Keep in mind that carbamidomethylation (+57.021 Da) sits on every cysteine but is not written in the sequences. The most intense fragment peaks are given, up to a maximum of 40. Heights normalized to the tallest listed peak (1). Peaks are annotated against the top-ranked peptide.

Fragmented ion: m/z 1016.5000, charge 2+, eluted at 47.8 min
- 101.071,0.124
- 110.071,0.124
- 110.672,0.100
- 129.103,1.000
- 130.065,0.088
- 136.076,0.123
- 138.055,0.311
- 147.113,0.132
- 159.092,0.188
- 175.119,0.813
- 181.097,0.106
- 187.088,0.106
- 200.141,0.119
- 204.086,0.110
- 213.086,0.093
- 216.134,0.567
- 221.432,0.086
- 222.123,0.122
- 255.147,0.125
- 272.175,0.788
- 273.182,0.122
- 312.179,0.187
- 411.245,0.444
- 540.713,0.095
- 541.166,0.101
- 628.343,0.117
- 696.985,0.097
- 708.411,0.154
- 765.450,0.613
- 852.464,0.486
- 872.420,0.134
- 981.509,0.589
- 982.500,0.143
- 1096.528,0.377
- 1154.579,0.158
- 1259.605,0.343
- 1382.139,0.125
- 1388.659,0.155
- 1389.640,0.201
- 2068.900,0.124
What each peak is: 175.119 -> y_1, 312.179 -> y_2, 411.245 -> y_3, 708.411 -> y_6, 765.450 -> y_7, 852.464 -> y_8, 981.509 -> y_9, 1096.528 -> y_10, 1259.605 -> y_11, 1388.659 -> y_12, 272.175 -> a_2, 216.134 -> int(SK), 101.071 -> Imm-Q, 110.071 -> Imm-H, 136.076 -> Imm-Y, 159.092 -> Imm-W
Putative peptide: WISKQEYDESGPSIVHR via the M+1 peak, fairly confident
Modified residues: none
Formula: C90H135N25O29
Calculated mass: 2029.9858 Da
Cleavages seen: 10 of 16
Residues whose order the peaks leave open: W1-Q5, P12-I14

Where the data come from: The sample was sourced from Homo sapiens. Sample conditions: material: primary fibroblasts; treatment: untreated control; extract: cytoplasmic fraction; method: LC-MS/MS data-dependent, Q Exactive, label-free. Precursors were fragmented using HCD.